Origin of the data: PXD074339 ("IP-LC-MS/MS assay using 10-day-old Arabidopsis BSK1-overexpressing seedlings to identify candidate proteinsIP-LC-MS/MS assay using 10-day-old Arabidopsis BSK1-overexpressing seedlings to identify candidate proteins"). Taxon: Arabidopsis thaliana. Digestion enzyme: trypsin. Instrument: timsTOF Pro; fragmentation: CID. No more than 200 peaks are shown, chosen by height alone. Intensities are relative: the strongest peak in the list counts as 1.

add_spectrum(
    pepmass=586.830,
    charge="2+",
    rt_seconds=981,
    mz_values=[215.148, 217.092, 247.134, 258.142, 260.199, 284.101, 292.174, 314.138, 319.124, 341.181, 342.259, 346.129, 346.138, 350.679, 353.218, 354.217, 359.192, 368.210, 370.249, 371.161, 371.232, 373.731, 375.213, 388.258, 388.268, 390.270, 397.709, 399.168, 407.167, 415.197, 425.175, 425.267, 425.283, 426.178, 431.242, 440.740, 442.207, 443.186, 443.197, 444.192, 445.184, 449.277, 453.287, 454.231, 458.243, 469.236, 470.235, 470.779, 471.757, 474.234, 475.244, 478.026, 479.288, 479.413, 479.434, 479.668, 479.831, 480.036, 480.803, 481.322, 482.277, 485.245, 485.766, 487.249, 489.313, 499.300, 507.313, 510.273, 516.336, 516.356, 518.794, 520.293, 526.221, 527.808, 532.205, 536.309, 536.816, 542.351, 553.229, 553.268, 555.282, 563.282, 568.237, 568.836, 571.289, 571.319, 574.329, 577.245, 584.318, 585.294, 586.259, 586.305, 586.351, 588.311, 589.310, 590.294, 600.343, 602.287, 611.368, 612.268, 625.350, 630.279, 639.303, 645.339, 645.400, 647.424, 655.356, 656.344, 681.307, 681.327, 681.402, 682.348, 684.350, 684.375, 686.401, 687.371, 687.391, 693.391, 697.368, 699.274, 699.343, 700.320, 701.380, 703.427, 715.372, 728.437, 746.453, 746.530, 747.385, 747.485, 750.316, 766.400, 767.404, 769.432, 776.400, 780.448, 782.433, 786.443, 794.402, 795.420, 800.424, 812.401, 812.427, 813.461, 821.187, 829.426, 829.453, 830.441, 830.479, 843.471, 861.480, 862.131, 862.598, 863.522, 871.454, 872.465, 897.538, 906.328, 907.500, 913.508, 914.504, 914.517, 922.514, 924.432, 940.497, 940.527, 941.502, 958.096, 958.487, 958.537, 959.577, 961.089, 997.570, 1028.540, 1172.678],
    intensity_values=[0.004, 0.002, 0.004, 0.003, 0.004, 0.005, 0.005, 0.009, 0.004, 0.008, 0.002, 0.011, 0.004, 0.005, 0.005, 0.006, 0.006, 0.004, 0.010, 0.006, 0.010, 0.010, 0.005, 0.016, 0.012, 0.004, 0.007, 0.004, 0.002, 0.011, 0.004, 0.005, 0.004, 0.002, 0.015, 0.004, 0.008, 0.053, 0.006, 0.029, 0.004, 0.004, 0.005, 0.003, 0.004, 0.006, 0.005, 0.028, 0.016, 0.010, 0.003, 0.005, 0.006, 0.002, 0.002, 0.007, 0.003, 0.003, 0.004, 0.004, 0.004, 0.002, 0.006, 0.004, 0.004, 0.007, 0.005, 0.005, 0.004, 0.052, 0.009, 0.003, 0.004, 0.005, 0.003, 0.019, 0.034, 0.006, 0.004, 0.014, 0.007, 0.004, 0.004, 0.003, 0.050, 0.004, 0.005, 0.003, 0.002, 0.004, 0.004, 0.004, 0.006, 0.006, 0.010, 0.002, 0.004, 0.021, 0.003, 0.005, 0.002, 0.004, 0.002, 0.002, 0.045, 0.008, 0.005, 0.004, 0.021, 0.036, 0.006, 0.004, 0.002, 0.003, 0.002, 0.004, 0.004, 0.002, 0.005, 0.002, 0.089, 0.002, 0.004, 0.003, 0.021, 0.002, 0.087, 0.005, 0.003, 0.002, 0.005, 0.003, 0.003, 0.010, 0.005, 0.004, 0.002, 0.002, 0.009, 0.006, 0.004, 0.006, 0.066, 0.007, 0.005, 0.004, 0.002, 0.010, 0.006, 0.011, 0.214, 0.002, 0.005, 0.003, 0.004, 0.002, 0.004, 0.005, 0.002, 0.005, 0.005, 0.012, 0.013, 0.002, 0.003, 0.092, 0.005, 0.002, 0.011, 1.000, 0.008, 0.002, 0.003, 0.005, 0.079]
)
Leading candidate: TLPDTEKQIK
Posterior probability: 99%
Mods: none
Elemental formula: C51H89N13O18
Theoretical neutral mass: 1171.6449 Da
Explained intensity: 63%
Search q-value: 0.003
Protein: Albumin (ALB, P02769)
Protein positions: 538-547
Protein's organism: Bos taurus
Order taken from the database: I9-K10
Peaks accounted for: 958.537 y8 | 861.480 y7 | 940.527 y8-H2O | 699.343 internal PDTEKQ | 746.453 y6 | 443.186 internal PDTE | 516.356 y4 | 645.400 y5 | 444.192 internal PDTE M+1 | 536.309 y9²⁺ | 388.258 y3 | 431.242 y7²⁺ | 346.129 internal DTE | 843.471 y7-H2O | 373.731 y6²⁺ | 370.249 y3-H2O | 371.232 y3-NH3 | 314.138 internal PDT | 941.502 y8-NH3 | 527.808 y9-NH3²⁺ | 260.199 y2 | 639.303 b6-H2O | 728.437 y6-H2O